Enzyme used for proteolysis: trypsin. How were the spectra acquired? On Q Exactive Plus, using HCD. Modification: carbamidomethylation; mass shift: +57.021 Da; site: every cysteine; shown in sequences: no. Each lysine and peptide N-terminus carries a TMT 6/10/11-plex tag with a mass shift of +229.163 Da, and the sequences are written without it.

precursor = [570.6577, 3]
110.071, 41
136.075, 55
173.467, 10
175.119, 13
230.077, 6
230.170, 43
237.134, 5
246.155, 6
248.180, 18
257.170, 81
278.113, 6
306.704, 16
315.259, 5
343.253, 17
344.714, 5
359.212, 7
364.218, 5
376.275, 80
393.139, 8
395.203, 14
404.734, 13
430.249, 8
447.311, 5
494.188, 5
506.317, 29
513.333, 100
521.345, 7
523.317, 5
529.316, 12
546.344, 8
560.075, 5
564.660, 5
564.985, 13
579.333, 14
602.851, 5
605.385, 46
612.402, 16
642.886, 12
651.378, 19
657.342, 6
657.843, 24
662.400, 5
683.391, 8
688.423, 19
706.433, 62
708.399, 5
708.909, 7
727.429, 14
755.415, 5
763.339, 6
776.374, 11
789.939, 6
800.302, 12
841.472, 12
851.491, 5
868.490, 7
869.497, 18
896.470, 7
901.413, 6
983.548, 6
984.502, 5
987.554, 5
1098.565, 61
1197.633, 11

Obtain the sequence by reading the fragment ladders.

Precursor (3+) at m/z 570.6577: neutral mass 1708.951 Da.

y ladder from the C-terminus, baseline water + proton = 19.018:
y1 376.275: +357.257 = K(+229.16)
y2 513.333: +137.058 = H
y3 612.402: +99.069 = V
y4 727.429: +115.027 = D
y5 841.472: +114.043 = N
Gap between the last y ion and the whole peptide (MH+): 868.49 = a gap (residues unknown)

From a start of one proton (1.007), the b ions read from the N-terminal end:
b1 343.253: +342.246 = L/I with the terminal +229.16
b2 506.317: +163.064 = Y
b3 605.385: +99.068 = V
b4 706.433: +101.048 = T
b5 869.497: +163.064 = Y
b6 983.548: +114.051 = N
b7 1098.565: +115.017 = D
b8 1197.633: +99.068 = V
The last b ion falls 494.31 short of MH+ minus water, which corresponds to a gap consistent with H + K(+229.16)

The match is LYVTYNDVHK (calculated mass 1708.955 Da). The mass differences alone cannot distinguish L from I.

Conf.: confident
Peak labels:
  513.333 y2
  257.170 y2++
  376.275 y1
  706.433 b4
  1098.565 b7
  136.075 Imm-Y
  605.385 b3
  230.170 tag ion
  110.071 Imm-H
  506.317 b2
  688.423 b4-H2O
  869.497 b5
  343.253 b1
  612.402 y3
  306.704 y3++
  727.429 y4
  564.985 precursor-NH3+++
  841.472 y5
  1197.633 b8
  393.139 internal YND
  983.548 b6
  230.077 internal ND
  278.113 internal YN
  364.218 y4++
  237.134 internal VH
  851.491 b5-H2O
  315.259 a1
  494.188 internal TYND
  564.660 precursor-H2O+++